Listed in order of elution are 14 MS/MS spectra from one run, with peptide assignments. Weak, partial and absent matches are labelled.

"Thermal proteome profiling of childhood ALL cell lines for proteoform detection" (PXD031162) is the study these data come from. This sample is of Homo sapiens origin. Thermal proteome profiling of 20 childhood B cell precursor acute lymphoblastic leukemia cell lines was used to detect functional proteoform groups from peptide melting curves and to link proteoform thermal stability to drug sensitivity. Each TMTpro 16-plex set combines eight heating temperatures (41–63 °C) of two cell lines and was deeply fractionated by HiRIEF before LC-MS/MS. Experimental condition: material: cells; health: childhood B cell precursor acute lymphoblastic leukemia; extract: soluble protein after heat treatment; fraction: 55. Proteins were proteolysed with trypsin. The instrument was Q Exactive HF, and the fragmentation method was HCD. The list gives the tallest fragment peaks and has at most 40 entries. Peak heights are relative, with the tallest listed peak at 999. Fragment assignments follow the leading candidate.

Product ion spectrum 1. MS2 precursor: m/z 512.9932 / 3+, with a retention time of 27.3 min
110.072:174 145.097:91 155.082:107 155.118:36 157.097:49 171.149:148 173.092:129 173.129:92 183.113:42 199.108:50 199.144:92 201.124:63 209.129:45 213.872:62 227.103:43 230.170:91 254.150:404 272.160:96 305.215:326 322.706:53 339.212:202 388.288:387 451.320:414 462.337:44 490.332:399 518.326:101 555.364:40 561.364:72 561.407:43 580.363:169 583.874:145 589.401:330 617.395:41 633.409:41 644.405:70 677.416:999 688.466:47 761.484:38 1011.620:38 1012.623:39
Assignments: 451.32 -> y1; 580.36 -> y2; 677.42 -> y3; 339.21 -> y3²⁺; 555.36 -> y4²⁺; 583.87 -> y5²⁺; 633.41 -> y6²⁺; 173.09 -> b2; 272.16 -> b3; 155.08 -> b2-H2O; 254.15 -> b3-H2O; 145.10 -> a2; 157.10 -> int. VG; 171.15 -> int. VV-CO; 173.13 -> int. TV-CO; 183.11 -> int. TV-H2O; 199.11 -> int. PE-CO; 199.14 -> int. VV; 201.12 -> int. TV; 227.10 -> int. PE; 462.34 -> int. GK[+304.2071]-CO; 490.33 -> int. GK[+304.2071]; 589.40 -> int. VGK[+304.2071]; 688.47 -> int. VVGK[+304.2071]; 305.22 -> cleaved tag
Possible identities:
  ATVVGK[+304.2071]PEK[+304.2071]	99%
Monoisotopic mass: 1535.9532 Da
Species: Homo sapiens

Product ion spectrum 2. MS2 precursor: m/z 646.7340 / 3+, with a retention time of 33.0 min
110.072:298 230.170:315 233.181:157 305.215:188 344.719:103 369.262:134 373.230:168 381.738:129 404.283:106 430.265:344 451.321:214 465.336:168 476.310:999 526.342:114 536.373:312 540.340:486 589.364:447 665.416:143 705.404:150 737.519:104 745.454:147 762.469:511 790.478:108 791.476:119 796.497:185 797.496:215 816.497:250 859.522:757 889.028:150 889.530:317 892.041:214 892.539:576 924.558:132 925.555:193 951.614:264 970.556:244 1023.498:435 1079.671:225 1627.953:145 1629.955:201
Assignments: 451.32 -> y1; 665.42 -> y3; 762.47 -> y4; 381.74 -> y4²⁺; 859.52 -> y5; 430.27 -> y5²⁺; 737.52 -> b1; 369.26 -> b1²⁺; 951.61 -> b3; 476.31 -> b3²⁺; 1079.67 -> b4; 540.34 -> b4²⁺; 970.56 -> y6-NH3; 305.22 -> cleaved tag
Possible identities:
  [+304.2071]-K[+304.2071]VDQPPE[+14.0157]AK[+304.2071]	25%

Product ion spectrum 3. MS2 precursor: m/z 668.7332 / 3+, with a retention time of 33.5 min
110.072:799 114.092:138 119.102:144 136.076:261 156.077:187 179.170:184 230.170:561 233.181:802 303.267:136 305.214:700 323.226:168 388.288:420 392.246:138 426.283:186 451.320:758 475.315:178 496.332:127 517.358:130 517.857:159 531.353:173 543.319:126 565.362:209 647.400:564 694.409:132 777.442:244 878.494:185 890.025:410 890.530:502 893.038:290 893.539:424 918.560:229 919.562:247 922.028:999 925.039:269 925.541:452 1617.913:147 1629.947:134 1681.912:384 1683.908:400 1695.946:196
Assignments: 451.32 -> y1; 565.36 -> y2; 694.41 -> y3; 426.28 -> b2²⁺; 531.35 -> b4²⁺; 777.44 -> y4-CH4SO; 878.49 -> y5-CH4SO; 305.21 -> cleaved tag
Possible identities:
  [+304.2071]-K[+304.2071]NPLTM[+15.9949]ENK[+304.2071] selected as M+1	85%
Monoisotopic mass: 2002.1703 Da
Species: Homo sapiens

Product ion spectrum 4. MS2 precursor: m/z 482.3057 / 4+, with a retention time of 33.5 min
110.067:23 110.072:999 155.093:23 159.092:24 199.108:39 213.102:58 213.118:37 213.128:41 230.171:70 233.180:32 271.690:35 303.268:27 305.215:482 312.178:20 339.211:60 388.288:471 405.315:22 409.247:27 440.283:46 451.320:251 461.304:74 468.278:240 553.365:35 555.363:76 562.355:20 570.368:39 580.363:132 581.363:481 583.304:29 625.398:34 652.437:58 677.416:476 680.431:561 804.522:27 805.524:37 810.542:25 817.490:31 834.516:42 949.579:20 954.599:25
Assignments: 451.32 -> y1; 580.36 -> y2; 677.42 -> y3; 339.21 -> y3²⁺; 555.36 -> y4²⁺; 468.28 -> b1; 581.36 -> b2; 680.43 -> b3; 817.49 -> b4; 409.25 -> b4²⁺; 625.40 -> b5²⁺; 562.36 -> y2-H2O; 440.28 -> a1; 553.37 -> a2; 652.44 -> a3; 570.37 -> int. HK[+304.2071]; 110.07 -> imm(H); 305.22 -> cleaved tag
Possible identities:
  [+304.2071]-YLVHK[+304.2071]PEK[+304.2071]	99%
Monoisotopic mass: 1925.1920 Da
Species: Homo sapiens

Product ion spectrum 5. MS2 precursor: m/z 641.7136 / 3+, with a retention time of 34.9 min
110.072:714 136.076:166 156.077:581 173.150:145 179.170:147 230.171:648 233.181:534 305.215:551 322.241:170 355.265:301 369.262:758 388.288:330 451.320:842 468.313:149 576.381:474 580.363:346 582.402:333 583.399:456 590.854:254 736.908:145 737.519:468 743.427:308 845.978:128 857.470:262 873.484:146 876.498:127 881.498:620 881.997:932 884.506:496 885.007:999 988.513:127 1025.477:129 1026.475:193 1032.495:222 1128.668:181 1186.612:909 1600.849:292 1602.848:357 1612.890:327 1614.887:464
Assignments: 451.32 -> y1; 580.36 -> y2; 743.43 -> y3; 857.47 -> y4; 988.51 -> y5; 1186.61 -> y7; 737.52 -> b1; 369.26 -> b1²⁺; 468.31 -> b3²⁺; 590.85 -> b5²⁺; 736.91 -> b7²⁺; 136.08 -> imm(Y); 305.22 -> cleaved tag
Possible identities:
  [+304.2071]-K[+304.2071]PTMNYEK[+304.2071]	99%
Monoisotopic mass: 1922.1117 Da
Species: Homo sapiens

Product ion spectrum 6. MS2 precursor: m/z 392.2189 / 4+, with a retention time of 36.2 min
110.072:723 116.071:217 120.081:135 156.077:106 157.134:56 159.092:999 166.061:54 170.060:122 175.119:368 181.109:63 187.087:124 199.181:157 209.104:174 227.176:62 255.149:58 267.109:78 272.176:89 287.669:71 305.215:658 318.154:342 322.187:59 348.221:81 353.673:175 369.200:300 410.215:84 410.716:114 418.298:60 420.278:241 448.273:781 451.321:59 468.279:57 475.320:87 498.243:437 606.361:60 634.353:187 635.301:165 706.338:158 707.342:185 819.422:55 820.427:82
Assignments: 175.12 -> y1; 369.20 -> y3; 498.24 -> y4; 635.30 -> y5; 318.15 -> y5²⁺; 706.34 -> y6; 353.67 -> y6²⁺; 819.42 -> y7; 410.22 -> y7²⁺; 448.27 -> b1; 634.35 -> b2; 420.28 -> a1; 606.36 -> a2; 181.11 -> int. AH-CO; 199.18 -> int. LL-CO; 209.10 -> int. AH; 227.18 -> int. LL; 267.11 -> int. HE; 322.19 -> int. LAH; 110.07 -> imm(H); 159.09 -> imm(W); 305.22 -> cleaved tag
Possible identities:
  [+304.2071]-E[+14.0157]WLLAHEGHR	90%
Monoisotopic mass: 1564.8435 Da
Species: Homo sapiens

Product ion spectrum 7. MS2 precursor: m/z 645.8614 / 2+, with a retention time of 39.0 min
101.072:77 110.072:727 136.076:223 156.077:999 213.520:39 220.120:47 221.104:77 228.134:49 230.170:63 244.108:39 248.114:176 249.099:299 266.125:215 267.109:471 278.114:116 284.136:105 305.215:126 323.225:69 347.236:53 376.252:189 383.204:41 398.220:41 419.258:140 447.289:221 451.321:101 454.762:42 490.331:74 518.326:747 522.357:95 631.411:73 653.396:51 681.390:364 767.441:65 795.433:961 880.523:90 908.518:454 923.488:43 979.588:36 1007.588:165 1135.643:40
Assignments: 156.08 -> y1; 284.14 -> y2; 383.20 -> y3; 376.25 -> b1; 447.29 -> b2; 518.33 -> b3; 681.39 -> b4; 795.43 -> b5; 908.52 -> b6; 1007.59 -> b7; 1135.64 -> b8; 266.13 -> y2-H2O; 267.11 -> y2-NH3; 490.33 -> a3; 653.40 -> a4; 767.44 -> a5; 880.52 -> a6; 979.59 -> a7; 228.13 -> int. NL; 278.11 -> int. YN; 101.07 -> imm(Q); 110.07 -> imm(H); 136.08 -> imm(Y); 305.22 -> cleaved tag
Possible identities:
  [+304.2071]-AAAYNLVQH	99%
Monoisotopic mass: 1289.7053 Da
Species: Homo sapiens

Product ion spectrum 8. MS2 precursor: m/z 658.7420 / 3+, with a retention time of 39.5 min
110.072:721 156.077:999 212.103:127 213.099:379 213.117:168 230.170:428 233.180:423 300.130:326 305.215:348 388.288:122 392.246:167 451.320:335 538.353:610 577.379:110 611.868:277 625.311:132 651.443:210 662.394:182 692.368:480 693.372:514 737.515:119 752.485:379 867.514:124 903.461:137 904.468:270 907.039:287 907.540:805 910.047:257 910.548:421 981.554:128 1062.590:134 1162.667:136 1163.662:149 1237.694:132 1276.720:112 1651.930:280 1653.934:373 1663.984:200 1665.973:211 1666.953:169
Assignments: 451.32 -> y1; 538.35 -> y2; 651.44 -> y3; 752.49 -> y4; 867.51 -> y5; 981.55 -> y6; 1237.69 -> y8; 737.52 -> b1; 611.87 -> b5²⁺; 662.39 -> b6²⁺; 305.22 -> cleaved tag
Possible identities:
  [+304.2071]-K[+304.2071]LE[+14.0157]NDTISK[+304.2071]	85%
Monoisotopic mass: 1973.1979 Da
Species: Homo sapiens

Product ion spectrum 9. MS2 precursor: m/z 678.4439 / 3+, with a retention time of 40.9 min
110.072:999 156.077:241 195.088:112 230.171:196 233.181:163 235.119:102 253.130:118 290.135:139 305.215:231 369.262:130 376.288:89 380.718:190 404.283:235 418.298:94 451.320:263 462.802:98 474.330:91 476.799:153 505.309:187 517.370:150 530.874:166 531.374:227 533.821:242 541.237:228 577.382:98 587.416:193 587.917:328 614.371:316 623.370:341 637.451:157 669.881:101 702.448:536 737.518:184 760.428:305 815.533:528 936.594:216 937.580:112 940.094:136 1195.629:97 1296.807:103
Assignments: 451.32 -> y1; 623.37 -> y3; 760.43 -> y4; 380.72 -> y4²⁺; 737.52 -> b1; 369.26 -> b1²⁺; 474.33 -> b3²⁺; 530.87 -> b4²⁺; 587.42 -> b5²⁺; 110.07 -> imm(H); 305.22 -> cleaved tag; 531.37 -> b4²⁺ M+1; 587.92 -> b5²⁺ M+1
Possible identities:
  [+304.2071]-K[+304.2071]PILLVHGDK[+304.2071] selected as M+1	99%
Monoisotopic mass: 2031.3026 Da
Species: Homo sapiens

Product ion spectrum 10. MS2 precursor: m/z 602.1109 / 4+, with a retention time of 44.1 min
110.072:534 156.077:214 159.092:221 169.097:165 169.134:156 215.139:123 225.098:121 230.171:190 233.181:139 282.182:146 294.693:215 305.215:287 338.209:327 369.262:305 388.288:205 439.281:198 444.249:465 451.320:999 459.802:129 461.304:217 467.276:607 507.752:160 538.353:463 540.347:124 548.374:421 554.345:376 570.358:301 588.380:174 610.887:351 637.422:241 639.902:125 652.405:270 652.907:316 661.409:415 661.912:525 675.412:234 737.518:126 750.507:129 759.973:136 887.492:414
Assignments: 451.32 -> y1; 588.38 -> y2; 294.69 -> y2²⁺; 675.41 -> y3; 338.21 -> y3²⁺; 887.49 -> y5; 444.25 -> y5²⁺; 737.52 -> b1; 369.26 -> b1²⁺; 461.30 -> b3²⁺; 554.35 -> b4²⁺; 610.89 -> b5²⁺; 661.41 -> b6²⁺; 652.41 -> b6-H2O²⁺; 215.14 -> int. LT; 225.10 -> int. SH; 110.07 -> imm(H); 159.09 -> imm(W); 305.22 -> cleaved tag; 652.91 -> b6-H2O²⁺ M+1; 661.91 -> b6²⁺ M+1
Possible identities:
  [+304.2071]-K[+304.2071]PSWLTPVPDSHK[+304.2071] selected as M+1	99%
Monoisotopic mass: 2403.4096 Da
Species: Homo sapiens

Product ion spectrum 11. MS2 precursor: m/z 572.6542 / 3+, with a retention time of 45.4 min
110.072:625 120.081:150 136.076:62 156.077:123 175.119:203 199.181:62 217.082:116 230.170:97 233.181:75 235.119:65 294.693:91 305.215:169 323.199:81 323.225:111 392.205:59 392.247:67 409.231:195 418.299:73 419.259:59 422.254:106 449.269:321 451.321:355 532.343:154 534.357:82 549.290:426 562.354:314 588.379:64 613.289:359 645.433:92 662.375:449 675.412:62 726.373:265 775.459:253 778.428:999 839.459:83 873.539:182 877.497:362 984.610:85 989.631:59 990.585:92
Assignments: 175.12 -> y1; 409.23 -> y3; 613.29 -> y5; 726.37 -> y6; 839.46 -> y7; 392.25 -> b1; 449.27 -> b2; 562.35 -> b3; 778.43 -> b5; 877.50 -> b6; 990.59 -> b7; 392.21 -> y3-NH3; 549.29 -> y5-CH4SO; 662.38 -> y6-CH4SO; 775.46 -> y7-CH4SO; 534.36 -> a3; 217.08 -> int. TD; 235.12 -> int. PH; 110.07 -> imm(H); 305.22 -> cleaved tag
Possible identities:
  [+304.2071]-SGITDVIIGM[+15.9949]PHR	99%
Monoisotopic mass: 1714.9361 Da
Species: Homo sapiens

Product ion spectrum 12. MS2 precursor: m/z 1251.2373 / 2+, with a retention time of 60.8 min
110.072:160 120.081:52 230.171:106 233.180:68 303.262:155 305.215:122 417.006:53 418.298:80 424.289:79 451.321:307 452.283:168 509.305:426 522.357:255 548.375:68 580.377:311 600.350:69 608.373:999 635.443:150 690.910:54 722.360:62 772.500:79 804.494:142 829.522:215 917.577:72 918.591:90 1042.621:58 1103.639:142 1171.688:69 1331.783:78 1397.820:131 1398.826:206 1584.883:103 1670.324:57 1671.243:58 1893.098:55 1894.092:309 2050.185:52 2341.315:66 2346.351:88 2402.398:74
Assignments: 451.32 -> y1; 522.36 -> y2; 635.44 -> y3; 772.50 -> y4; 829.52 -> y5; 1397.82 -> y11; 1893.10 -> y16; 452.28 -> b1; 509.31 -> b2; 608.37 -> b3; 804.49 -> b5; 917.58 -> b6; 1103.64 -> b8; 424.29 -> a1; 580.38 -> a3; 110.07 -> imm(H); 120.08 -> imm(F); 305.22 -> cleaved tag; 1398.83 -> y11 M+1; 1894.09 -> y16 M+1
Possible identities:
  [+304.2071]-FGVPVIADGGIQNVGHIAK[+304.2071] selected as M+1	98%
Monoisotopic mass: 2499.4459 Da
Species: Homo sapiens

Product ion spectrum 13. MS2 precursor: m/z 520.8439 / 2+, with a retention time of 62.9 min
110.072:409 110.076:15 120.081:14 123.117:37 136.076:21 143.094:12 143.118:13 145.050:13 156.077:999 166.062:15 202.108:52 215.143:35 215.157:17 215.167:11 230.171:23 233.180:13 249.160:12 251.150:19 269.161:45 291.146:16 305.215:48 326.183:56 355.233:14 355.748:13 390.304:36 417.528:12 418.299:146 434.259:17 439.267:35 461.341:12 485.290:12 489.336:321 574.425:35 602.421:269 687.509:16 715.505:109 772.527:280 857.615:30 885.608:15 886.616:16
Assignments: 156.08 -> y1; 269.16 -> y2; 326.18 -> y3; 439.27 -> y4; 418.30 -> b1; 489.34 -> b2; 602.42 -> b3; 715.51 -> b4; 772.53 -> b5; 885.61 -> b6; 251.15 -> y2-H2O; 390.30 -> a1; 461.34 -> a2; 574.43 -> a3; 687.51 -> a4; 857.62 -> a6; 355.23 -> int. AILG; 110.07 -> imm(H); 305.22 -> cleaved tag; 886.62 -> b6 M+1
Possible identities:
  [+304.2071]-LAILGIH	99%
Monoisotopic mass: 1039.6715 Da
Species: Homo sapiens

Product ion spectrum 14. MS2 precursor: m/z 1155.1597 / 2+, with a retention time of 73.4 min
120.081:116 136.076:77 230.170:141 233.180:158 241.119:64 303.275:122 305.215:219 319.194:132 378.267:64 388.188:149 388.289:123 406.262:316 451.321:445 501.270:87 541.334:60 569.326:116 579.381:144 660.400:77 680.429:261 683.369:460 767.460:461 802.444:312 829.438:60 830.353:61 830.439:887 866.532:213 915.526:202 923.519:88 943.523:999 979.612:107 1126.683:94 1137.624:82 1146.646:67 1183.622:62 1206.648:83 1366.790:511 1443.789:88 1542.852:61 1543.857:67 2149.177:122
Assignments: 451.32 -> y1; 579.38 -> y2; 680.43 -> y3; 767.46 -> y4; 866.53 -> y5; 979.61 -> y6; 1126.68 -> y7; 1366.79 -> y9; 406.26 -> b1; 569.33 -> b2; 683.37 -> b3; 830.44 -> b4; 943.52 -> b5; 1443.79 -> b9; 1542.85 -> b10; 378.27 -> a1; 541.33 -> a2; 802.44 -> a4; 915.53 -> a5; 1146.65 -> parent-NH3²⁺; 241.12 -> int. PE[+14.0157]; 388.19 -> int. PE[+14.0157]F; 501.27 -> int. FLPE[+14.0157]; 120.08 -> imm(F); 136.08 -> imm(Y); 305.22 -> cleaved tag; 1543.86 -> b10 M+1
Possible identities:
  [+304.2071]-TYNFLPE[+14.0157]FLVSTQK[+304.2071]	90%
Monoisotopic mass: 2308.2964 Da
Species: Homo sapiens